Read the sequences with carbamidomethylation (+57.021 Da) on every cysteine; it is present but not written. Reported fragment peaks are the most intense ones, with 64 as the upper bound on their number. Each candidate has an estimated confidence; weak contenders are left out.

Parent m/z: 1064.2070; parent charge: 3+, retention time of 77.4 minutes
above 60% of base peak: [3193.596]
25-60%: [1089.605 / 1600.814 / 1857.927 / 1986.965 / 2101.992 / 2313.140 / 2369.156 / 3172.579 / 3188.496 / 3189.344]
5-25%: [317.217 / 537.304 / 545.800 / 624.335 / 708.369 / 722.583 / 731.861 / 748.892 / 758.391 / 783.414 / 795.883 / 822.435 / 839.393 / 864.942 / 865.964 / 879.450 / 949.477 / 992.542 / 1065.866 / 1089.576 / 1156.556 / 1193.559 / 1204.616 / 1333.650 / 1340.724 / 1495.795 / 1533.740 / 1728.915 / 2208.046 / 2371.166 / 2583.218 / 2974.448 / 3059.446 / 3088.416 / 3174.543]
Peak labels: 317.217 is y3; 537.304 is y5; 624.335 is y6; 822.435 is y8; 879.450 is y9; 992.542 is y10; 1089.605 is y11; 1204.616 is y12; 1333.650 is y13; 731.861 is y14^2+; 1533.740 is y15; 795.883 is y16^2+; 839.393 is y17^2+; 2208.046 is y22; 783.414 is b7; 1600.814 is b15; 864.942 is b17^2+; 1857.927 is b18; 1986.965 is b19; 2101.992 is b20; 1156.556 is b22^2+; 2369.156 is b23; 1495.795 is b14-H2O; 748.892 is b14-NH3^2+
Putative peptide: KVPEDTLSLQAMTVSGAEEDPLGPTSGYVAK (0.99)
Modifications: none
Elemental formula: C138H224N34O50S
Explained intensity: 51%
Bond coverage: 15 of 30
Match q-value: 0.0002
Order not shown by the fragments: K1-L7, S8-L9, Q10-V14, P24-T25, G27-Y28, V29-K31

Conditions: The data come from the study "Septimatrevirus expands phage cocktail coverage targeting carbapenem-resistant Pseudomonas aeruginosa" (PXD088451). The proteins had been digested by trypsin. The measurements were made on timsTOF HT.